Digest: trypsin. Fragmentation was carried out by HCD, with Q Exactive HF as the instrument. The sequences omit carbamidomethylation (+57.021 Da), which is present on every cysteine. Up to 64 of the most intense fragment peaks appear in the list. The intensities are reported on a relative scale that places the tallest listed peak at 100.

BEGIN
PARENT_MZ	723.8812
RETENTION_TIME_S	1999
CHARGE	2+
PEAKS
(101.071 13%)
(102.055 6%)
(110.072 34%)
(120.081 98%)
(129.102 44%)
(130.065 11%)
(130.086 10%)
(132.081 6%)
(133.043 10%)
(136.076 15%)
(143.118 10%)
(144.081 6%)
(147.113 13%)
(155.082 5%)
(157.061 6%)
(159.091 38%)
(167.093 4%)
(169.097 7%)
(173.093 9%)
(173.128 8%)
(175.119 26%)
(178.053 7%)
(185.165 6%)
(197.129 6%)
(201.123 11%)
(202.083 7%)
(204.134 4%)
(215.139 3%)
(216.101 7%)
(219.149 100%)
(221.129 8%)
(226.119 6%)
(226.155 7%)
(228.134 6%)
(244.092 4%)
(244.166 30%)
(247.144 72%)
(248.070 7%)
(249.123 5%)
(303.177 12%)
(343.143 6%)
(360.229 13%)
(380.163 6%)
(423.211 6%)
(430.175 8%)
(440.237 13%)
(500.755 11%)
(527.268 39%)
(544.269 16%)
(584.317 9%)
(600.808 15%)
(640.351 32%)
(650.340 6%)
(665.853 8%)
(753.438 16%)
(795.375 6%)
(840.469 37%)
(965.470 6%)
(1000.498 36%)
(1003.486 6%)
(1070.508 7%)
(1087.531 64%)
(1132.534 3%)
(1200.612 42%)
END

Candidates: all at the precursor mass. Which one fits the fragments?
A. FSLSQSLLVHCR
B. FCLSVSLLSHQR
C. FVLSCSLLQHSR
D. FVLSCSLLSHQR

The answer is D.

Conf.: 99%
Assignments: 101.071 imm Q, 110.072 imm H, 120.081 imm F, 133.043 imm C(cam), 173.128 internal LS-28, 175.119 y1, 201.123 internal LS, 219.149 a2, 247.144 b2, 248.070 internal SC, 303.177 y2, 360.229 b3, 423.211 y3-17, 440.237 y3, 500.755 y8^2+, 527.268 y4, 544.269 y9^2+, 600.808 y10^2+, 640.351 y5, 650.340 y11^2+, 753.438 y6, 840.469 y7, 1000.498 y8, 1070.508 y9-17, 1087.531 y9, 1200.612 y10